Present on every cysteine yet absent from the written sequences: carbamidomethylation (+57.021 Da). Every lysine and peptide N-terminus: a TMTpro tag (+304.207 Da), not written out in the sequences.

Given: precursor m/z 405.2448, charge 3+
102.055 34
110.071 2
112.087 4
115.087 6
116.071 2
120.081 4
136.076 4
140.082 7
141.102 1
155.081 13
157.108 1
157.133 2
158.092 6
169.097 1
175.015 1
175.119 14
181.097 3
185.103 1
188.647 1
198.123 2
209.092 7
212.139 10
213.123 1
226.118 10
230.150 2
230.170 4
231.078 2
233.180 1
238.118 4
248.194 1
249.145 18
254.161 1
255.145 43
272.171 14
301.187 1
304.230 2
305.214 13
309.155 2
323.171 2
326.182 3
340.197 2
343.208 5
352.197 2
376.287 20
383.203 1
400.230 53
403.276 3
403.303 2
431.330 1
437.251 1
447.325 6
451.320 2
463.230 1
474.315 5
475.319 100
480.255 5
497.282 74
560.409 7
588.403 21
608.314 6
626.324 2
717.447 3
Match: VAIEPGAPR
Estimated probability: 0.99
Not ruled out: none in contention
PTMs: only the fixed ones
Mass error: -2.1 ppm
Explained intensity: 84%
Bond coverage: 7 of 8
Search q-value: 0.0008
Source protein: Sorbitol dehydrogenase (SORD, Q00796)
Precursor neutral mass: 1212.713 Da
Order taken from the database: V1-A2
Assignments: 102.055 Imm-E, 112.087 Imm-R-NH3, 141.102 int(AP-CO), 155.081 int(PG), 157.108 y1-H2O, 158.092 y1-NH3, 169.097 int(AP), 175.119 y1, 226.118 int(PGA), 249.145 y5++, 254.161 y2-H2O, 255.145 y2-NH3, 272.171 y2, 305.214 tag ion, 323.171 int(PGAP), 326.182 y3-NH3, 343.208 y3, 376.287 a1, 383.203 y4-NH3, 400.230 y4, 447.325 a2, 475.319 b2, 480.255 y5-NH3, 497.282 y5, 560.409 a3, 588.403 b3, 608.314 y6-H2O, 626.324 y6, 717.447 b4

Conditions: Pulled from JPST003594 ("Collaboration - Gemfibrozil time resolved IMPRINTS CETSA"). Sample from Homo sapiens. PC3 cells treated with gemfibrozil or DMSO, heat-challenged at several temperatures, soluble proteins digested, TMT16 labelled and pooled per temperature, fractionated offline, analysed on a Q Exactive. Recorded for this sample: strain: PC3; fraction: 7. The peptides come from proteins digested with trypsin. The spectra come from Q Exactive, and fragmentation was by HCD.